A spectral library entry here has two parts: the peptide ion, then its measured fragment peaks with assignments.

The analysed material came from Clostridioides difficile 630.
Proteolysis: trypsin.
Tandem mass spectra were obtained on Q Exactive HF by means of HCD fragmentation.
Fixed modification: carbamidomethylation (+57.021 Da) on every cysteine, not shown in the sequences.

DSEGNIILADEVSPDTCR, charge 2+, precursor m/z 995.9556
129.103	0.04
157.135	0.04
172.072	0.11 "int GN"
175.120	0.14 "y1"
200.139	0.03 "int NI-CO"
203.067	0.04 "b2"
227.175	0.05 "int II"
228.135	0.03 "int NI"
255.062	0.04
283.105	0.06 "int EGN-H2O"
285.155	0.15 "int GNI"
298.214	0.06 "int ILA"
301.115	0.14 "int EGN"
305.991	0.05
314.099	0.23 "b3-H2O"
332.108	0.06 "b3"
335.149	0.07 "y2"
339.098	0.03
341.220	0.03 "int NII"
371.121	0.06 "b4-H2O"
382.166	0.04
386.204	0.04
388.149	0.05 "int SEGN"
389.136	0.04 "b4"
400.179	0.05
411.225	0.03
436.198	0.55 "y3"
466.197	0.04
468.139	0.10
484.205	0.05
485.163	0.05 "b5-H2O"
486.145	0.19 "b5-NH3"
501.231	0.12
503.171	0.24 "b5"
553.227	0.04
571.237	0.18
581.220	0.14
588.262	0.14 "a6"
597.287	0.04
598.249	0.15 "b6-H2O"
599.235	0.28 "b6-NH3"
616.258	0.70 "b6"
631.250	0.05 "y5-NH3"
648.276	0.64 "y5"
684.322	0.13
694.311	0.04
712.323	0.17 "b7-NH3"
718.282	0.04 "y6-NH3"
729.342	0.16 "b7"
735.310	0.83 "y6"
807.386	0.04
813.909	0.04
825.401	0.03 "b8-NH3"
834.381	0.31 "y7"
945.412	0.04 "y8-H2O"
963.424	0.46 "y8"
1078.445	0.56 "y9"
1118.586	0.05
1149.484	0.94 "y10"
1244.572	0.05 "y11-H2O"
1262.569	1.00 "y11"
1375.659	0.67 "y12"
1488.741	0.05 "y13"
1489.729	0.06
Reliability: 99%

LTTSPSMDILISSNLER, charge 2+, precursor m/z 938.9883
103.500	0.03
129.102	0.06
130.086	0.03
136.076	0.06
141.102	0.05
142.123	0.11
143.082	0.03
147.113	0.04
152.107	0.03
157.097	0.07 "int SP-CO"
161.092	0.03
167.082	0.05 "int SP-H2O"
169.134	0.03
171.077	0.23
175.120	0.20 "y1"
185.092	0.26 "int SP"
187.145	0.24 "a2"
197.128	0.19 "b2-H2O"
209.950	0.11
215.139	0.31 "b2"
228.134	0.03 "int NL"
229.118	0.03 "int DI"
234.145	0.03
254.113	0.06 "int SPS-H2O"
256.093	0.04
272.124	0.08 "int SPS"
272.175	0.03
280.165	0.18
298.124	0.06 "int PSM-H2O"
298.177	0.32 "b3-H2O"
304.162	0.03 "y2"
305.993	0.03
316.131	0.03 "int PSM"
339.204	0.03
357.215	0.03
367.196	0.12
385.208	0.19 "b4-H2O"
431.159	0.43 "int PSMD"
516.252	0.08
518.189	0.04
526.241	0.03
531.290	0.06 "y4"
544.241	0.15 "int PSMDI"
618.320	0.20 "y5"
629.328	0.03
639.316	0.03
657.323	0.15 "int PSMDIL"
705.353	1.00 "y6"
737.880	0.11 "y13++"
738.389	0.13
770.417	0.03
801.413	0.03 "y7-NH3"
818.436	0.77 "y7"
820.429	0.02
931.521	0.88 "y8"
1044.602	0.42 "y9"
1159.634	0.42 "y10"
1290.671	0.20 "y11"
1377.701	0.24 "y12"
1457.737	0.03 "y13-NH3"
1474.760	0.79 "y13"
1561.779	0.11 "y14"
1562.788	0.13 "y14 M+1"
1662.821	0.08 "y15"
Reliability: 99%

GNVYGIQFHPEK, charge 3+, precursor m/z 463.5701
101.071	0.10 "imm Q"
110.072	0.15 "imm H"
119.050	0.04
120.081	0.06 "imm F"
127.051	0.33
129.102	0.10 "y1-H2O"
130.087	0.11 "y1-NH3"
136.076	0.77 "imm Y"
141.102	0.05
143.118	0.43 "int GI-CO"
144.076	0.05 "a2"
147.113	0.15 "y1"
149.045	0.12
150.045	0.04
155.045	0.28 "b2-NH3"
167.056	0.06
169.098	0.10
171.113	0.06 "int GI"
172.072	0.74 "b2"
199.107	0.04 "int PE-CO"
210.343	0.04
221.092	0.09 "int YG"
226.119	0.40
227.102	0.10 "int PE"
235.119	0.06 "int HP"
235.144	0.13
242.150	0.04 "int IQ"
257.141	0.04 "int FH-CO"
258.145	0.05 "y2-H2O"
271.140	0.10 "b3"
272.175	0.04
276.156	0.06 "y2"
285.135	0.06 "int FH"
299.173	0.09 "int GIQ"
320.160	0.04 "int VYG"
341.017	0.08
342.018	0.23
344.160	0.05
355.196	0.05 "y3-H2O"
359.029	0.39
360.029	1.00
361.026	0.39
373.208	0.58 "y3"
384.196	0.07 "y6-H2O++"
384.690	0.11 "y6-NH3++"
389.181	0.17
395.184	0.07
396.168	0.07
413.193	0.13 "int QFH"
430.090	0.47
446.120	0.05
478.256	0.09 "y8++"
492.258	0.11 "y4-H2O"
510.271	0.12 "y4"
555.304	0.10
559.785	0.06 "y9++"
583.299	0.11
657.336	0.20 "y5"
746.359	0.05
767.385	0.09 "y6-H2O"
768.371	0.15 "y6-NH3"
785.395	0.27 "y6"
898.477	0.05 "y7"
955.499	0.20 "y8"
Reliability: 99%

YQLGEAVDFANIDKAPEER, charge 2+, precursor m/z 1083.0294
114.262	0.05
120.081	0.09 "imm F"
122.173	0.04
129.103	0.21
136.076	0.75 "imm Y"
141.102	0.04
175.119	0.21 "y1"
181.098	0.30
182.080	0.04
187.072	0.06 "int GE"
212.218	0.04
214.161	0.04
218.990	0.04
258.109	0.08 "int GEA"
275.103	0.15 "b2-NH3"
285.155	0.05
292.130	0.95 "b2"
298.140	0.04 "int APE"
300.157	0.09 "int LGE"
304.162	0.20 "y2"
305.973	0.25
335.147	0.05
342.461	0.04
371.192	0.08 "int LGEA"
395.134	0.04
398.730	0.04
405.216	0.10 "b3"
411.184	0.06
482.225	0.07
524.103	0.05
530.258	0.53 "y4"
574.266	0.04
585.290	0.06
601.295	0.58 "y5"
608.284	0.04
683.306	0.09
705.346	0.05
729.389	1.00 "y6"
789.408	0.05
798.405	0.05
827.382	0.06 "y7-NH3"
831.918	0.06
844.419	0.76 "y7"
876.398	0.05
877.413	0.05
881.417	0.04
957.501	0.14 "y8"
1071.551	0.29 "y9"
1072.540	0.07
1074.506	0.06
1075.034	0.05
1093.588	0.06
1094.557	0.08
1127.729	0.06
1142.578	0.25 "y10"
1289.642	0.25 "y11"
1387.605	0.04
1404.678	0.39 "y12"
1503.743	0.16 "y13"
1582.790	0.09
1583.782	0.22
1760.836	0.10 "y16"
Reliability: 99%

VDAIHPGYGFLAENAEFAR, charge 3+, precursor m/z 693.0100
102.055	0.14 "imm E"
110.072	0.34 "imm H"
120.081	1.00 "imm F"
129.103	0.06
136.076	0.13 "imm Y"
155.082	0.05 "int PG"
157.134	0.05
158.093	0.07 "y1-NH3"
173.093	0.06 "int AE-CO"
173.129	0.08
175.120	0.22 "y1"
181.062	0.05
186.087	0.05 "int NA"
187.108	0.06 "a2"
201.087	0.17 "int AE"
215.103	0.06 "b2"
226.084	0.07
235.119	0.05 "int HP"
245.076	0.06
246.157	0.18 "y2"
286.140	0.07 "b3"
289.156	0.15
305.991	0.06
315.131	0.06 "int AEN"
322.186	0.05 "int AIH"
376.192	0.05
393.224	0.35 "y3"
404.184	0.07
508.288	0.11 "a5"
515.263	0.17
522.268	0.41 "y4"
535.231	0.06
536.286	0.38 "b5"
571.804	0.06
593.306	0.36 "y5"
607.322	0.06
664.271	0.15
690.323	0.15 "y6-NH3"
707.348	0.86 "y6"
718.321	0.05
772.378	0.06
795.313	0.06
818.385	0.04 "y7-H2O"
819.366	0.17 "y7-NH3"
836.393	0.79 "y7"
843.411	0.11
847.360	0.04
851.373	0.06
852.339	0.32
890.400	0.16 "y8-NH3"
907.426	0.92 "y8"
910.446	0.35 "b9"
958.440	0.07
981.384	0.05
1020.515	0.17 "y9"
1029.521	0.18 "a10"
1057.510	0.84 "b10"
1096.400	0.13
1098.389	0.05
1142.590	0.07
1170.594	0.25 "b11"
1185.571	0.04
1241.615	0.07
1541.745	0.06 "y14"
Reliability: 99%